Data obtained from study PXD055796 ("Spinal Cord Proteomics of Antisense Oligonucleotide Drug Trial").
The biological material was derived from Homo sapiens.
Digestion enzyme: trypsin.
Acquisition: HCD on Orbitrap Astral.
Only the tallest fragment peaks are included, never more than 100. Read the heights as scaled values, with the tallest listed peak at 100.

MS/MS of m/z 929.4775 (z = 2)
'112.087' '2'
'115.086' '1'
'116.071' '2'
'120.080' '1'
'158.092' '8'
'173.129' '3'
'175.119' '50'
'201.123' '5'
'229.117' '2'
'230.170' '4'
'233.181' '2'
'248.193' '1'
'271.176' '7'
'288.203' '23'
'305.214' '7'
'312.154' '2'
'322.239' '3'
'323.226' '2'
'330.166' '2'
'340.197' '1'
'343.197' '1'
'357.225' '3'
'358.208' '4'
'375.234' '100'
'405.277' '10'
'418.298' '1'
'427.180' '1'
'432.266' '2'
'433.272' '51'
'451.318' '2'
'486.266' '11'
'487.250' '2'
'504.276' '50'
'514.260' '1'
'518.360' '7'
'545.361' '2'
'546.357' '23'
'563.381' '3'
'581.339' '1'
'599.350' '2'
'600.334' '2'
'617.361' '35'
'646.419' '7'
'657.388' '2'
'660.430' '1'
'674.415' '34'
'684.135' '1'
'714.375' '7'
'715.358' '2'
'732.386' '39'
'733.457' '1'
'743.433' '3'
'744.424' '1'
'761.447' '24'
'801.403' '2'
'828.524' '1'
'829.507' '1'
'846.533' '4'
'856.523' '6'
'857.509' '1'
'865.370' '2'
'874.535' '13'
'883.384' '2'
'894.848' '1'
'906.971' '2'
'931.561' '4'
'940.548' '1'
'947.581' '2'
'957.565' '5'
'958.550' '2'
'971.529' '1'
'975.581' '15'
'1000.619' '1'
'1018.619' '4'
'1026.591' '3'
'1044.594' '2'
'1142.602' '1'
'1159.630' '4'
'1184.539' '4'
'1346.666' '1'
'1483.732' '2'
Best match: [TMTpro]-QLQSLTC[Trioxidation]DLESLR [probable, 90%]
Formula: C70[13C]7H133N19[15N]2O29S
Monoisotopic mass: 1856.9474 Da
Precursor error: -3.8 ppm
Intensity explained: 90%
Cleavages seen: 12 of 12
Protein: Glial fibrillary acidic protein (GFAP, P14136)
Location: 288-300
Species: Homo sapiens
Precursor neutral mass: 1856.940 Da
Interpreted peaks: 175.119: y1; 288.203: y2; 375.234: y3; 504.276: y4; 617.361: y5; 732.386: y6; 883.384: y7; 1184.539: y10; 433.272: b1; 546.357: b2; 674.415: b3; 761.447: b4; 874.535: b5; 975.581: b6; 1483.732: b10; 158.092: y1-NH3; 271.176: y2-NH3; 357.225: y3-H2O; 358.208: y3-NH3; 486.266: y4-H2O; 487.250: y4-NH3; 599.350: y5-H2O; 600.334: y5-NH3; 714.375: y6-H2O; 715.358: y6-NH3; 865.370: y7-H2O; 657.388: b3-NH3; 743.433: b4-H2O; 744.424: b4-NH3; 856.523: b5-H2O; 857.509: b5-NH3; 957.565: b6-H2O; 958.550: b6-NH3; 405.277: a1; 518.360: a2; 646.419: a3; 733.457: a4; 846.533: a5; 947.581: a6; 173.129: int(SL-CO); 201.123: int(SL); 229.117: int(DL); 312.154: int(LES-H2O); 330.166: int(LES); 112.087: Imm-R-NH3; 305.214: cleaved tag